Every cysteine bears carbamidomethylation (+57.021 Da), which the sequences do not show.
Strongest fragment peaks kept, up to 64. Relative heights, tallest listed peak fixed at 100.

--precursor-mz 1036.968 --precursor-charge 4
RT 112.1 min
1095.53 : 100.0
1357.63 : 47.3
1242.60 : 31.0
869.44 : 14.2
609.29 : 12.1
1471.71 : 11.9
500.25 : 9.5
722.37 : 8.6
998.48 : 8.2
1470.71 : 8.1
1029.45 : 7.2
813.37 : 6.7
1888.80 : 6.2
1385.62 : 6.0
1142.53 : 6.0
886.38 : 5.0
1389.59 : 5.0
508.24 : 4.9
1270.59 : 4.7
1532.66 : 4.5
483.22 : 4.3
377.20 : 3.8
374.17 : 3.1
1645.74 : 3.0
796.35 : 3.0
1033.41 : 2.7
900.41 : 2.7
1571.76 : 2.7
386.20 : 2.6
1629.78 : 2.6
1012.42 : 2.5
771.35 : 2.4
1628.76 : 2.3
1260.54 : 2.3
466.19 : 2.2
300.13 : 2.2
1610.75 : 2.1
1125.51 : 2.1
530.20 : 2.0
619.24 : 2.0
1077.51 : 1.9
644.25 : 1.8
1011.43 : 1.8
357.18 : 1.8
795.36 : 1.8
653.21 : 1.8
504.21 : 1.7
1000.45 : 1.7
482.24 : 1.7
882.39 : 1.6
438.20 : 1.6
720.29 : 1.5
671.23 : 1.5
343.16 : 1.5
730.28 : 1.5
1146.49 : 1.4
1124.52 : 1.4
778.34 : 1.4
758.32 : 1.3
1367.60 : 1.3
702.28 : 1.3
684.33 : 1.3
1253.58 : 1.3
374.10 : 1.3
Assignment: SLGQNPSESELQDM[Oxidation]INEVDADNNGTIDFPEFLTMMAR
Assignment confidence: 0.99
Other possibilities: none close
Mods: oxidation on M14
Molecular formula: C173H270N46O66S3
Monoisotopic mass: 4143.8347 Da
Matched intensity: 82%
Bond coverage: 22 of 36
Species: Sordaria macrospora
Observed mass: 4143.843 Da
Annotated peaks: 1095.53 [y9+]; 1357.63 [y11+]; 1242.60 [y10+]; 869.44 [y7+]; 609.29 [y5+]; 500.25 [b5+]; 722.37 [y6+]; 998.48 [y8+]; 1470.71 [y12+]; 1029.45 [b10+]; 813.37 [b8+]; 1385.62 [b13+]; 1142.53 [b11+]; 508.24 [y4+]; 1270.59 [b12+]; 1532.66 [b14+]; 483.22 [b5-NH3+]; 377.20 [y3+]; 374.17 [int(FPE)]; 1645.74 [b15+]; 796.35 [b8-NH3+]; 900.41 [b9+]; 1571.76 [y13+]; 386.20 [b4+]; 1012.42 [b10-NH3+]; 300.13 [int(GQN)]; 1125.51 [b11-NH3+]; 1011.43 [b10-H2O+]; 357.18 [int(LQD)]; 795.36 [b8-H2O+]; 504.21 [int(LQDM[Oxidation])]; 482.24 [b5-H2O+]; 882.39 [b9-H2O+]; 343.16 [int(NEV)]; 1124.52 [b11-H2O+]; 1367.60 [b13-H2O+]; 684.33 [b7+]

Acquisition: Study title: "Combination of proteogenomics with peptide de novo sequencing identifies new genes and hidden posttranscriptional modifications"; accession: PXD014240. The biological material was derived from Sordaria macrospora. Sample conditions: strain: R19027 (wild type); genotype: wild type; genome: PRJNA391581; material: mycelium; time: 7 days; medium: BMM liquid medium; method: trypsin digestion, pH 8. The enzyme used for digestion was trypsin.